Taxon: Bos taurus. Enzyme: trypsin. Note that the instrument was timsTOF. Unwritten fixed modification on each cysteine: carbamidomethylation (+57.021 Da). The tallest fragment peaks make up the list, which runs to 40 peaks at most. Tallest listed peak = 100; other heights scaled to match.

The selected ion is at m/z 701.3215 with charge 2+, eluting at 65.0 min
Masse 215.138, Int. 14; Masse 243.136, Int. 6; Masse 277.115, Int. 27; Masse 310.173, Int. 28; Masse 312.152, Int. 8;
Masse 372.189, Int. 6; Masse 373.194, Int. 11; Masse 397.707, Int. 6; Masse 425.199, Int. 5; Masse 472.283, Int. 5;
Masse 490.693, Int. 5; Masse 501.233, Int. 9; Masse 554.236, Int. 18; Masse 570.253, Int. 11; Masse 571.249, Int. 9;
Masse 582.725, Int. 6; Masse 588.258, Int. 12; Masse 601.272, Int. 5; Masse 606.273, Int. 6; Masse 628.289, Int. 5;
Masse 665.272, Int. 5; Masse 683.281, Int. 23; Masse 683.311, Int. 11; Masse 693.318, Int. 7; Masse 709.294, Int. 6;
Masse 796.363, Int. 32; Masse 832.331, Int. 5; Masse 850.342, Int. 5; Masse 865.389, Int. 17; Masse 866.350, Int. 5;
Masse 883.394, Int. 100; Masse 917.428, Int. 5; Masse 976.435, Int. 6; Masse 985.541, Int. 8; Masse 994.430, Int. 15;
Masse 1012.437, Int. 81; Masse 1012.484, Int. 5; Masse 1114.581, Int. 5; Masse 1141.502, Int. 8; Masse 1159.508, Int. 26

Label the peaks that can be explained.
310.173 is y2; 425.199 is y3; 554.236 is y4; 683.281 is y5; 796.363 is y6; 883.394 is y7; 1012.437 is y8; 1159.508 is y9; 606.273 is b5; 665.272 is y5-H2O; 865.389 is y7-H2O; 994.430 is y8-H2O; 1141.502 is y9-H2O; 571.249 is y9-H2O^2; 628.289 is y10-NH3^2; 372.189 is b3-H2O; 501.233 is b4-H2O; 588.258 is b5-H2O; 215.138 is a2; 277.115 is int. FE

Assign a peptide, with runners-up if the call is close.
ELFESLEEDYK
Match confidence: 99%

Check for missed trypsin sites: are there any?
Missed sites: 0.